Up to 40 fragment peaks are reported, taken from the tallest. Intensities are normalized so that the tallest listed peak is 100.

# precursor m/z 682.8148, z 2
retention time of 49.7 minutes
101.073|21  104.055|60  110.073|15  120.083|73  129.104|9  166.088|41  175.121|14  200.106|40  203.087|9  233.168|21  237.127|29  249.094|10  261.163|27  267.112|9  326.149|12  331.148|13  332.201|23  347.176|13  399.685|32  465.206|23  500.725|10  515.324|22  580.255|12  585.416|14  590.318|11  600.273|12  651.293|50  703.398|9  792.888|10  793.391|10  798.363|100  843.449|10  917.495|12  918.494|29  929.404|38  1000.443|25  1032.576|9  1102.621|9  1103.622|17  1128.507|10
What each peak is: 166.088 y1 +F, 237.127 y2 +A, 267.112 b2 +HE, 580.255 b5 +QNA, 651.293 b6 +A, 326.149 b6++, 798.363 b7 +F, 399.685 b7++, 929.404 b8 +M, 465.206 b8++, 1000.443 b9 +A, 500.725 b9++, 1128.507 b10 +Q, 600.273 b11++ +A, 347.176 y3-H2O, 200.106 internal AQ, 203.087 internal MA, 331.148 internal MAQ, 101.073 imm. Q, 104.055 imm. M, 110.073 imm. H, 120.083 imm. F
Possible peptides:
* HEQNAAFMAQAF (secure)
Mods: none | Elemental formula: C60H85N17O18S | Precursor error: +12.5 ppm | Intensity explained: 71% | Backbone bonds with an ion: 8 of 11 | Termini: one end was not made by the enzyme | Order not shown by the fragments: H1-E2, Q3-A5

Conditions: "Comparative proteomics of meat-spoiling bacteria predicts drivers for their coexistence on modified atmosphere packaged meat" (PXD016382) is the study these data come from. Recorded for this sample: material: bacterial cells; medium: meat simulation medium; time: exponential growth phase. Proteolysis was carried out with trypsin. Fragmentation was carried out by HCD, with Q Exactive HF-X as the instrument.